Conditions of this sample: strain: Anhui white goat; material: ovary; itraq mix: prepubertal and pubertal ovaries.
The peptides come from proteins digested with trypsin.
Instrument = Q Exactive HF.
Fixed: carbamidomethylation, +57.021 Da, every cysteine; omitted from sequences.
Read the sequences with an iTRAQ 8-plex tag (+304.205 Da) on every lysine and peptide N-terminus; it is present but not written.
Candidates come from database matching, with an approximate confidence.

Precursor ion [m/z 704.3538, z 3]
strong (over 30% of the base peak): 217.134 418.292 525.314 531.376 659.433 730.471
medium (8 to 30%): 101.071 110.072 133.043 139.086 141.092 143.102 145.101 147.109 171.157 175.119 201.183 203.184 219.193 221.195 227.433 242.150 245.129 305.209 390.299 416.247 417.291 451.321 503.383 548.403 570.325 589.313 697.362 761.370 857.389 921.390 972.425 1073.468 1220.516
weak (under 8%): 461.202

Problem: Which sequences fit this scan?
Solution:
1. LLQAPFTDCGDGPM[+15.9949]LR (confidence 99%)

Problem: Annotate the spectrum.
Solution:
101.071  immonium Q
133.043  immonium C(cam)
175.119  y1
217.134  int. PF-CO
242.150  int. LQ
245.129  int. PF
305.209  tag ion
390.299  a1
418.292  b1
461.202  y8++
503.383  a2
525.314  y5-CH4SO
531.376  b2
589.313  y5
659.433  b3
697.362  y7-CH4SO
730.471  b4
761.370  y7
857.389  y8-CH4SO
921.390  y8
1073.468  y10-CH4SO

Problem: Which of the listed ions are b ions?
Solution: b1, b2, b3 and b4.

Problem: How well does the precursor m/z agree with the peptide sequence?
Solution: Theoretical m/z 704.3571; mass error -4.7 ppm.